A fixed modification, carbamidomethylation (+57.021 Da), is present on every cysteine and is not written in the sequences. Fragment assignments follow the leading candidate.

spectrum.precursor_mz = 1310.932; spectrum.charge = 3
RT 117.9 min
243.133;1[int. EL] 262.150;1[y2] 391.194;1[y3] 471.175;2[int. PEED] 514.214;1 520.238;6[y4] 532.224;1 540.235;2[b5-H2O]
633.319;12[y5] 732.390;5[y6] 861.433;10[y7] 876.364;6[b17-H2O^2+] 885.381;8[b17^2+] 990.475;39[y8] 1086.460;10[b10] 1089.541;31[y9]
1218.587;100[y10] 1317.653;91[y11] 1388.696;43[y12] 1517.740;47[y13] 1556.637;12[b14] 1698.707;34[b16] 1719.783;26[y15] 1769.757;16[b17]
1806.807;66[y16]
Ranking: {"EGEELGEGERPEEDAAALELSSDEAVEVEEVIEESR": 0.99}
Mods: none
Molecular formula: C161H256N42O72
Calculated mass: 3929.7662 Da
Explained intensity: 100%
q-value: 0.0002
From protein: Caveolae-associated protein 1 (CAVIN1, Q6NZI2)
Order taken from the database: E1-R10, P11-D14, L18-L20, S22-D23, S35-R36

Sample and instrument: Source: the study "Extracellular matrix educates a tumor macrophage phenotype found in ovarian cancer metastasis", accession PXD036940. The sample derives from Homo sapiens. The study asks whether the tumor extracellular matrix directly educates tumor-associated macrophage phenotypes in ovarian cancer omental metastasis. Patient metastatic tissues were decellularized, and their ECM composition was profiled by ECM-focused proteomics; these profiles were grouped into ECM composition groups and related to disease score and immune cell counts. Monocytes were then cultured on the decellularized tissues. The sample: clinical group: ovarian cancer metastasis; extract: ECM enrichment, urea solubilization, trypsin digest. Cleavage enzyme: trypsin. Data were collected on Q Exactive.